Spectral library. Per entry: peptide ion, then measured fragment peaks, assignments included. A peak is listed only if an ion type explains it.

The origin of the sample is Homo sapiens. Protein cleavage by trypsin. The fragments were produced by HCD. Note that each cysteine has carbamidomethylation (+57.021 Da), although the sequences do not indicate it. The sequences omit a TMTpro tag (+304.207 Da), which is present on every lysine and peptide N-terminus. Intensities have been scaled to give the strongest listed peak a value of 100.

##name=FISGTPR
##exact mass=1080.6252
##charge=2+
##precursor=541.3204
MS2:
112.087, 27 imm. R-17
158.092, 24 y1-17
175.119, 48 y1
255.145, 100 y2-17
272.172, 48 y2
305.215, 16 tag ion
452.284, 45 b1
517.272, 13 y5
532.314, 14 precursor-18^2+
565.367, 31 b2
630.357, 18 y6
652.398, 18 b3
709.420, 34 b4
782.473, 22 a5
810.468, 30 b5
Certainty: very strong, 99%

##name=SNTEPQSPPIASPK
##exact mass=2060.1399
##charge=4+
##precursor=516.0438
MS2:
157.097, 19 internal SP-28
185.092, 23 internal SP
274.691, 90 y2^2+
305.216, 39 tag ion
308.198, 27 internal PPI
392.248, 22 b1
451.322, 88 y1
466.267, 19 internal PPIAS
506.293, 39 b2
507.321, 21 y7^2+
548.374, 100 y2
589.328, 36 b3-18
607.337, 72 b3
736.384, 57 b4
Certainty: very strong, 99%